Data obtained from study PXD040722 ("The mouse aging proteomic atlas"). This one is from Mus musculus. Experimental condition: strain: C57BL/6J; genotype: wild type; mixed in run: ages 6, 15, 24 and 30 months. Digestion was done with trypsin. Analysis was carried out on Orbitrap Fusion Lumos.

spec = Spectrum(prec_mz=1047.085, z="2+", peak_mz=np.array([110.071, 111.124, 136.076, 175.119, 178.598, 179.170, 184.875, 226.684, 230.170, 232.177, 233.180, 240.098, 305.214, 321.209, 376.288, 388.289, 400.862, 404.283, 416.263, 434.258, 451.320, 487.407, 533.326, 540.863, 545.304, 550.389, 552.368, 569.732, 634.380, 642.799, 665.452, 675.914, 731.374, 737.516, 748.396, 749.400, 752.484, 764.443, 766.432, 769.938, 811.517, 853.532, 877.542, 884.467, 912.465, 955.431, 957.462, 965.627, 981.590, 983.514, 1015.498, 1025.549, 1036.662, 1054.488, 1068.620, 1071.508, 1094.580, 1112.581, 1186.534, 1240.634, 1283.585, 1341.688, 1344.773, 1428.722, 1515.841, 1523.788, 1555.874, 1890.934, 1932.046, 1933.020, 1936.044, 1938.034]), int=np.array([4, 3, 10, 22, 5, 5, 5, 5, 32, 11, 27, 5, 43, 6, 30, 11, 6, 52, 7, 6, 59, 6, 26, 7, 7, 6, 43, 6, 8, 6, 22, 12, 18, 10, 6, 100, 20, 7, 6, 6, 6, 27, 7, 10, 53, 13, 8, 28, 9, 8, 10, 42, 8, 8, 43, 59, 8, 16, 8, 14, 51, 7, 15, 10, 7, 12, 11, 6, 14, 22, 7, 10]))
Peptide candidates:
#1 [TMTpro]-VETDYISQTSLTK[TMTpro] [0.99]
PTMs: a TMTpro tag on the N-terminus and a TMTpro tag on K13 | Formula: C80[13C]14H155N17[15N]4O31 | Intensity explained: 54% | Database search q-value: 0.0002 | Protein: Macrophage-expressed gene 1 protein (Mpeg1, A1L314) | Taxon: Mus musculus | Order not shown by the fragments: T3-D4
Marked peaks:
- imm(Y), 136.076
- intact tag, 305.214
- a1+, 376.288
- b1+, 404.283
- y1+, 451.320
- b2+, 533.326
- y2+, 552.368
- y3+, 665.452
- b4+, 749.400
- y4+, 752.484
- y5+, 853.532
- a5+, 884.467
- b5+, 912.465
- y6+, 981.590
- b6+, 1025.549
- y7+, 1068.620
- b7-H2O+, 1094.580
- b7+, 1112.581
- b8+, 1240.634
- b9+, 1341.688
- y9+, 1344.773
- b10+, 1428.722
- b11-H2O+, 1523.788